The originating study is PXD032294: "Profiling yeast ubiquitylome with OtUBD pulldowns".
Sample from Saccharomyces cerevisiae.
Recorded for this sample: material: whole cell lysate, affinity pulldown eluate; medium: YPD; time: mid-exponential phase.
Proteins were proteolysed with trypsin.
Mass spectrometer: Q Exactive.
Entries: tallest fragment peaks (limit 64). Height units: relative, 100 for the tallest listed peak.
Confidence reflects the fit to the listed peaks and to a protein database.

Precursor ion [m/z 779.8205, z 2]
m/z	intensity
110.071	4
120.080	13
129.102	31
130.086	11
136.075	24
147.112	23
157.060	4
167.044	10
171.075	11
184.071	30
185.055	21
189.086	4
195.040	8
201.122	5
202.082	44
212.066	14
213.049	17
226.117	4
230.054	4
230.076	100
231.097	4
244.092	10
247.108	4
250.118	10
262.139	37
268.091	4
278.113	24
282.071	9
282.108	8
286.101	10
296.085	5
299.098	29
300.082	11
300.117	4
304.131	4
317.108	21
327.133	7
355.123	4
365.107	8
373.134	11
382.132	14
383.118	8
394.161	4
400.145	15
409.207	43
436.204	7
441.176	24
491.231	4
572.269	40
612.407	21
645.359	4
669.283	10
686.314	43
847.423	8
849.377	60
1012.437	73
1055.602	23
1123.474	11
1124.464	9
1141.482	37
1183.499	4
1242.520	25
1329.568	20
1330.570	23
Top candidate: NDSTEYYNYFDK
ID confidence: near certain
Formula: C70H91N15O26; Matched intensity: 76%; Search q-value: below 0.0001; From protein: Mitochondrial import receptor subunit TOM70 (TOM70, P07213); Species: Saccharomyces cerevisiae; Order taken from the database: N1-D2
Labelled peaks:
120.080  imm(F)
129.102  y1-H2O
130.086  y1-NH3
136.075  imm(Y)
147.112  y1
171.075  ST-H2O internal
189.086  ST internal
202.082  a2
212.066  b2-H2O
213.049  b2-NH3
230.076  b2
231.097  TE internal
250.118  YN-CO internal
262.139  y2
278.113  YN internal
299.098  b3-H2O
300.082  b3-NH3
317.108  b3
327.133  YY internal
394.161  TEY internal
400.145  b4-H2O
409.207  y3
441.176  YYN internal
572.269  y4
669.283  y5-NH3
686.314  y5
849.377  y6
1012.437  y7
1123.474  y8-H2O
1141.482  y8
1242.520  y9
1329.568  y10
1330.570  y10 13C